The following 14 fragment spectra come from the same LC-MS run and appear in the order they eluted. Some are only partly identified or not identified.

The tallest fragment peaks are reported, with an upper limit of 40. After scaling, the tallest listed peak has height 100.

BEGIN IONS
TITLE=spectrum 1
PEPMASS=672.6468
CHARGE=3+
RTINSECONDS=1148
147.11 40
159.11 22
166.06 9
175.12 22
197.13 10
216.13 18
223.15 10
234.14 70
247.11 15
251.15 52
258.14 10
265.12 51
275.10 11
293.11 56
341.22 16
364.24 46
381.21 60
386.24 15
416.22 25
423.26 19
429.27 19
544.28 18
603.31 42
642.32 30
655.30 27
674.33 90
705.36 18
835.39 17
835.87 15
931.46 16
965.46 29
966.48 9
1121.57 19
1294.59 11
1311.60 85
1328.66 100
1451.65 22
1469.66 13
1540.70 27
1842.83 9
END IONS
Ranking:
1) QRPREEQ(+0.98)AEADGTAEAEK (prob. 45%)
2) Q(+0.98)RPREEQAEADGTAEAEK (prob. 15%)
Positional isomers that this scan does not fully resolve.
Precursor neutral mass: 2014.919 Da
Fragment assignments, assuming the first:
147.11	y1
258.14	y2-H2O
1451.65	b13-H2O
1469.66	b13
1540.70	b14

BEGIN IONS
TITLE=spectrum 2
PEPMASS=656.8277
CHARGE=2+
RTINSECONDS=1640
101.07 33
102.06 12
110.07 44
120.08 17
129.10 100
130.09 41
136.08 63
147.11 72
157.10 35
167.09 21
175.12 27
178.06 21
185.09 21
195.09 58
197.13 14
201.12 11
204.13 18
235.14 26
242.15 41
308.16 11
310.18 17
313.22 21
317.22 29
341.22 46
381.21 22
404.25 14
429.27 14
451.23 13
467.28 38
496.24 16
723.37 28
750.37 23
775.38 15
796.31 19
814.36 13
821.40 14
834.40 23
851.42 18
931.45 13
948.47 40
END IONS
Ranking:
1) GHSN(+0.98)DVNAIAVSK (prob. 40%)
2) GHSNDVN(+0.98)AIAVSK (prob. 25%)
Positional isomers that this scan does not fully resolve.
Precursor neutral mass: 1311.641 Da
Fragment assignments, assuming the first:
110.07	H immonium
129.10	y1-H2O
130.09	y1-NH3
147.11	y1
167.09	a2
195.09	b2
404.25	y4
796.31	b8

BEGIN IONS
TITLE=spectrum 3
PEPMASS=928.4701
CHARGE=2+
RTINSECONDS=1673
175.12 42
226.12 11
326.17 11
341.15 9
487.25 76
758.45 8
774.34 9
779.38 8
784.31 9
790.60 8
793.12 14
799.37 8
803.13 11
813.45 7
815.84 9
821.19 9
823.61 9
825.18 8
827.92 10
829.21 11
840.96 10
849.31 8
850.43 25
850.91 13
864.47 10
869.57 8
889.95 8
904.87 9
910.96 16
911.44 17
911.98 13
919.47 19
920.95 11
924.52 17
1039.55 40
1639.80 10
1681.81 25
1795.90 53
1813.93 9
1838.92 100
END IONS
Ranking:
1) RLQQIGVEN(+0.98)NEENRR (prob. 55%)
Precursor neutral mass: 1854.926 Da
Fragment assignments:
175.12	y1
799.37	y6-H2O
850.43	y14 2+
919.47	parent-H2O 2+
924.52	b8
1039.55	b9
1681.81	b14

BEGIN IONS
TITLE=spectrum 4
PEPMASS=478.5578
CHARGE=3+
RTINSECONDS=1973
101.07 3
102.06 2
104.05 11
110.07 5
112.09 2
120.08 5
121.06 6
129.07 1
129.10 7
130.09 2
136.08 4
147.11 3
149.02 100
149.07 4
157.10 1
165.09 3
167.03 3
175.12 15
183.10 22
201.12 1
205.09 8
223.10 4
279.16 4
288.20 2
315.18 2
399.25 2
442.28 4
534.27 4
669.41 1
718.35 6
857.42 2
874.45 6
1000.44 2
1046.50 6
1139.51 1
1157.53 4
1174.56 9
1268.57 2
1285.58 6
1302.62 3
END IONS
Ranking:
1) MQQGDRPSPFDR (prob. 99%)
PTMs: none | Formula: C59H92N20O20S | Error: -0.1 ppm | Matched intensity: 29% | Precursor neutral mass: 1432.652 Da
Fragment assignments:
101.07	Q immonium
104.05	M immonium
112.09	R-NH3 immonium
120.08	F immonium
175.12	y1
534.27	y4
718.35	y6
857.42	y7-NH3
874.45	y7
1046.50	y9
1157.53	y10-NH3
1174.56	y10
1285.58	y11-NH3
1302.62	y11

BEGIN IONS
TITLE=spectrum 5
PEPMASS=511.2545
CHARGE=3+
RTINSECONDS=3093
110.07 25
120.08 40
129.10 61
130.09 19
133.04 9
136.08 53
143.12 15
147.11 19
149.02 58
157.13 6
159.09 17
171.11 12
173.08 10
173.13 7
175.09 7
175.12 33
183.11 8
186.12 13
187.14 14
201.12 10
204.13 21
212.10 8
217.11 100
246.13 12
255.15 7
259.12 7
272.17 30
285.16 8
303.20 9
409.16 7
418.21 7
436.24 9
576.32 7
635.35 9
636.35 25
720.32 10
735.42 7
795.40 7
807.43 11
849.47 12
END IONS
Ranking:
1) KYNP(+15.99)NWHC(+57.02)IVGK (prob. 30%)
2) KYNPNW(+15.99)HC(+57.02)IVGK (prob. 5%)
Positional isomers that this scan does not fully resolve.
Precursor neutral mass: 1530.742 Da
Fragment assignments, assuming the first:
129.10	y1-H2O
130.09	y1-NH3
133.04	C(cam) immonium
136.08	Y immonium
147.11	y1
159.09	W immonium
186.12	y2-H2O
204.13	y2
303.20	y3
576.32	y5

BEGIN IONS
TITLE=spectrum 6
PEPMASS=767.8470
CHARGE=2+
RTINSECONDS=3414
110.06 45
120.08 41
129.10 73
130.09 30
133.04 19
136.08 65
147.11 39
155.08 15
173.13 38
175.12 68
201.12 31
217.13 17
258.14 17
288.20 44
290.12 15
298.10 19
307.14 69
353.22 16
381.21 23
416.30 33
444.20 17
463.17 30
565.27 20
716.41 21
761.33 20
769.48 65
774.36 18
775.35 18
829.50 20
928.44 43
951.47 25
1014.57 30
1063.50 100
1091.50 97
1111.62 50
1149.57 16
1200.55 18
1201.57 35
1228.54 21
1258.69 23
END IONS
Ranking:
1) C(+39.99)YRPITPGYHC(+57.02)K (prob. 70%)
Precursor neutral mass: 1533.679 Da
Fragment assignments:
129.10	y1-H2O
130.09	y1-NH3
133.04	C(cam) immonium
136.08	Y immonium
147.11	y1
290.12	y2-NH3
307.14	y2
444.20	y3
463.17	b3
761.33	y6
774.36	b6
928.44	b8
1063.50	a9
1091.50	b9
1228.54	b10

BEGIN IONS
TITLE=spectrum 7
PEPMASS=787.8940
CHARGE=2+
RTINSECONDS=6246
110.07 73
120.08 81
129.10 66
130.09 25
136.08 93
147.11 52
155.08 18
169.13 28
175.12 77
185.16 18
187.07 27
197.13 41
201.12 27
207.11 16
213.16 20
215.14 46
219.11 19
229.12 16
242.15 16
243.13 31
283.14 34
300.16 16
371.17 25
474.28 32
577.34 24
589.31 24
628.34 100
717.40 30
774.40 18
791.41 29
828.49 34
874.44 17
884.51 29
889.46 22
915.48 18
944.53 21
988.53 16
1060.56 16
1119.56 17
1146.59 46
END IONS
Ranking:
1) GELESN(+0.98)NIKDWIR (prob. 95%)
PTMs: deamidation on N6 | Formula: C68H107N19O24 | Error: -0.1 ppm | Matched intensity: 20% | Precursor neutral mass: 1573.773 Da
Fragment assignments:
175.12	y1
187.07	b2
300.16	b3
474.28	y3
589.31	y4
717.40	y5
944.53	y7
1146.59	y9

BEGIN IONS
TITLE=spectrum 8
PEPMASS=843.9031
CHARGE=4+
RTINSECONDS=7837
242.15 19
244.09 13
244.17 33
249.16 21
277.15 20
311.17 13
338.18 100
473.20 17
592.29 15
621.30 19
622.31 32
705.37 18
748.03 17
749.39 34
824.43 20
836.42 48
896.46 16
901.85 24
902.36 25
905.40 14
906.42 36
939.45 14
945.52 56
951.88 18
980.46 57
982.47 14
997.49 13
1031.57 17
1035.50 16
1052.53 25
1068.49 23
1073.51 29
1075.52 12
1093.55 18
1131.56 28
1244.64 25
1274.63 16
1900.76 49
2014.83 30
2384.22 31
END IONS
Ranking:
1) SIDHENFQC(+57.02)HMTEDGVLILDAPVKAPDYR isolated at M+2 (prob. 50%)
2) SIDHEN(+0.98)FQC(+57.02)HMTEDGVLILDAPVKAPDYR isolated at M+1 (prob. 5%)
The extra dalton could be deamidation or an isotope peak.
Precursor neutral mass: 3371.583 Da (M+2 peak)
Fragment assignments, assuming the first:
338.18	y2
621.30	y5
749.39	y6
945.52	y8
1131.56	y10
1900.76	b16

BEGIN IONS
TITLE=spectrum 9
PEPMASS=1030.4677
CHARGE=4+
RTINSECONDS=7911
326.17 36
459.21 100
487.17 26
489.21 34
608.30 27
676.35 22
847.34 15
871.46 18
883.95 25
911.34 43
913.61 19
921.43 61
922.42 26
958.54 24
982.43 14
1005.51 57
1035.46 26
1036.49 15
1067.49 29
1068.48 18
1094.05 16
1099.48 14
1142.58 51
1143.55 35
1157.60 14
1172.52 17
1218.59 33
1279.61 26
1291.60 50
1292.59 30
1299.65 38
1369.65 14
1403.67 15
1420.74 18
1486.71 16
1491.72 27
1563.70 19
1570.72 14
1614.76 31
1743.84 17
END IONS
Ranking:
1) DQN(+0.98)GFFDSTQHHFEDKTDLLKEDDIHSEITGEEIK (prob. 50%)
Precursor neutral mass: 4117.842 Da
Fragment assignments:
676.35	y6
1005.51	y9
1142.58	y10
1292.59	y33 3+
1614.76	y14

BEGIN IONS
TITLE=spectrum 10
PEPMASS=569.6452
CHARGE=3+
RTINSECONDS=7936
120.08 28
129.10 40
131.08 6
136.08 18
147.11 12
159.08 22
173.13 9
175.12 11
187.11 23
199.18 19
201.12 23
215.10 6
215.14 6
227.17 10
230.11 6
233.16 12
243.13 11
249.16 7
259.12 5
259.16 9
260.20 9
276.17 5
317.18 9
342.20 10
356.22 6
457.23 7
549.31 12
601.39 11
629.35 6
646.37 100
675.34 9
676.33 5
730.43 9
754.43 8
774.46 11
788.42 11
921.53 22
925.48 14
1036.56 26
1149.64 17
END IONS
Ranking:
1) TGAQSLLDFKPGLGFR (prob. 99%)
PTMs: none | Formula: C78H123N21O22 | Error: -0.8 ppm | Matched intensity: 58% | Precursor neutral mass: 1705.914 Da
Fragment assignments:
120.08	F immonium
131.08	a2
159.08	b2
173.13	internal-SL-CO
175.12	y1
199.18	internal-LL-CO
201.12	internal-SL
227.17	internal-LL
230.11	b3
276.17	internal-FK
342.20	internal-LLD
549.31	y5
629.35	y6-NH3
646.37	y6
774.46	y7
921.53	y8
1036.56	y9
1149.64	y10

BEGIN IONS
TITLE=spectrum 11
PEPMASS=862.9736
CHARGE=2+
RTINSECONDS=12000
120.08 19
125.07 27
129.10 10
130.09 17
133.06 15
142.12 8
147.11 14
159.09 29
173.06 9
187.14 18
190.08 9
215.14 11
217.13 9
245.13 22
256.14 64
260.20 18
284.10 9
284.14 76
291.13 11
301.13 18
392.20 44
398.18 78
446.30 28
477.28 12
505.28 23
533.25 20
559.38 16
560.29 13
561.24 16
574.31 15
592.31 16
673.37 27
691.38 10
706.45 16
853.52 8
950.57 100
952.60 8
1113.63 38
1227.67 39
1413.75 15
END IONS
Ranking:
1) ITPWNYPFFLSVLK (prob. 99%)
PTMs: none | Formula: C88H125N17O19 | Error: -0.6 ppm | Matched intensity: 79% | Precursor neutral mass: 1723.933 Da
Fragment assignments:
120.08	F immonium
129.10	y1-H2O
130.09	y1-NH3
147.11	y1
159.09	W immonium
187.14	a2
215.14	b2
217.13	internal-PF-CO
245.13	internal-PF
256.14	internal-PW-CO
260.20	y2
284.14	internal-PW
301.13	internal-WN
392.20	internal-PFF
398.18	internal-PWN
446.30	y4
505.28	internal-PFFL
559.38	y5
592.31	internal-PFFLS
691.38	internal-PFFLSV
706.45	y6
853.52	y7
950.57	y8
1113.63	y9
1227.67	y10
1413.75	y11

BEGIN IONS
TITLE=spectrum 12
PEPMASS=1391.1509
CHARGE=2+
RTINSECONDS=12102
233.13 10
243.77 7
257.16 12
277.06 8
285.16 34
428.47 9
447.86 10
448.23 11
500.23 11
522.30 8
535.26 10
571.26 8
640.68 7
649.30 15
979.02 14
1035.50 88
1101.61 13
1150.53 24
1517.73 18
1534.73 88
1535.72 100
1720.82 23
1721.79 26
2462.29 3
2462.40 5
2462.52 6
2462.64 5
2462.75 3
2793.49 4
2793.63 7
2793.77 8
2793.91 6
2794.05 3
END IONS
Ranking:
1) GNLIGPYTEDWPSTVDSWINSSWR isolated at M+1 (prob. 90%)
PTMs: none | Formula: C126H178N32O40 | Matched intensity: 67% | Precursor neutral mass: 2780.287 Da (M+1 peak)
Fragment assignments:
257.16	a3
285.16	b3
448.23	y3
535.26	y4
649.30	y5
1035.50	y8
1150.53	y9
1534.73	y13
1535.72	y13 isotope
1720.82	y14

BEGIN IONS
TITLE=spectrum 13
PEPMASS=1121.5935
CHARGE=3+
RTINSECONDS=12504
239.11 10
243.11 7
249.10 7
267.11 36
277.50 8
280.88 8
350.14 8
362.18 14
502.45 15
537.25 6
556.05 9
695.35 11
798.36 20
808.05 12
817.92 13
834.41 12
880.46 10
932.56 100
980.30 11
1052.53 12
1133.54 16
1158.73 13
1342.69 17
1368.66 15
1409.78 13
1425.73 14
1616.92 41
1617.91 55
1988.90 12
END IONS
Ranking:
1) HEITTTDLAATN(+0.98)GVAHIIEDTLIPLSVITFR (prob. 45%)
Precursor neutral mass: 3361.759 Da
Fragment assignments:
239.11	a2
249.10	b2-H2O
267.11	b2
362.18	b3-H2O
798.36	b7
932.56	y8
1052.53	b20 2+
1158.73	y10
1616.92	y14
1617.91	y14 isotope

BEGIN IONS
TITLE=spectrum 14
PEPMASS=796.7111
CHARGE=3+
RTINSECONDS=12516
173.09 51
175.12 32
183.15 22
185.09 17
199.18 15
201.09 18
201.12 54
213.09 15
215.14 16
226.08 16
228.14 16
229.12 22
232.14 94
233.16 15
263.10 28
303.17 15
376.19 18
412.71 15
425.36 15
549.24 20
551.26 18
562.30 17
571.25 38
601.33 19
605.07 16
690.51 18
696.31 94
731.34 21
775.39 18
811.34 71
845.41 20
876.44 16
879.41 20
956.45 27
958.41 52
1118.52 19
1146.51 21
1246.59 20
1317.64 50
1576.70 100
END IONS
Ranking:
1) AEIEDIREVFDLFDFW(+15.99)DGR (prob. 75%)
Precursor neutral mass: 2387.111 Da
Fragment assignments:
173.09	a2
175.12	y1
201.09	b2
201.12	internal-DI-CO
229.12	internal-DI
232.14	y2
263.10	internal-FD
549.24	y4
696.31	y5
811.34	y6
956.45	b8
958.41	y7
1317.64	b11

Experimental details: The sample under study is from Schistosoma mansoni. Sample details: material: male posterior third (back end); time: adult, 45 days after mouse infection; sex: male. The protein sample was treated with trypsin for digestion.